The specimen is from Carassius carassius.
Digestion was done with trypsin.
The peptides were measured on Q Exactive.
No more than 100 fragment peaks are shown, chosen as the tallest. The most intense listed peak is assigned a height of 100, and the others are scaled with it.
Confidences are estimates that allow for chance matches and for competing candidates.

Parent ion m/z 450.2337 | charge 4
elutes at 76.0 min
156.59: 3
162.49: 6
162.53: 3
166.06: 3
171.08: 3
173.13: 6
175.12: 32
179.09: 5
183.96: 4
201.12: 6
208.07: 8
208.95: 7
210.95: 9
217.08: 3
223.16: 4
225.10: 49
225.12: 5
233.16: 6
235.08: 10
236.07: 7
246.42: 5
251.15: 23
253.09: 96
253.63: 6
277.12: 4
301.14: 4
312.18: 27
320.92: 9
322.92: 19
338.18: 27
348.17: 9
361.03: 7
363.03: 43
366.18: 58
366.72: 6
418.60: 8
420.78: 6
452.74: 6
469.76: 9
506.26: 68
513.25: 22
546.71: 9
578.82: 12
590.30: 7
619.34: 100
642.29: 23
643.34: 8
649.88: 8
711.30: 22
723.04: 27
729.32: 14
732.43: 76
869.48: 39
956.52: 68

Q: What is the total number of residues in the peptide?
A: Residue count: 15.

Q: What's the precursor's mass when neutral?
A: Taking the proton mass 1.00728 off the m/z and then multiplying by 4 gives 1796.906 Da.

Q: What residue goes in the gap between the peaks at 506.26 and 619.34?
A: Between the peaks lies a gap of 113.08, matching leucine or isoleucine (L/I), for which the residue mass is 113.08.

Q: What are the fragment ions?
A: 175.12 [y1+], 312.18 [y2+], 156.59 [y2++], 506.26 [y4+], 253.63 [y4++], 619.34 [y5+], 732.43 [y6+], 366.72 [y6++], 869.48 [y7+], 956.52 [y8+], 578.82 [y10++], 643.34 [y11++], 253.09 [b2+], 366.18 [b3+], 513.25 [b4+], 642.29 [b5+], 729.32 [b6+], 590.30 [b10++], 469.76 [y8-H2O++], 235.08 [b2-H2O+], 348.17 [b3-H2O+], 711.30 [b6-H2O+], 225.10 [a2+], 338.18 [a3+], 173.13 [int SI-CO], 201.12 [int SI], 217.08 [int ES], 223.16 [int HI-CO], 251.15 [int HI], 277.12 [int FE]

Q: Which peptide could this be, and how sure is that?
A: DHIFESISHLIGHHR
Posterior probability: 0.99
Next best: none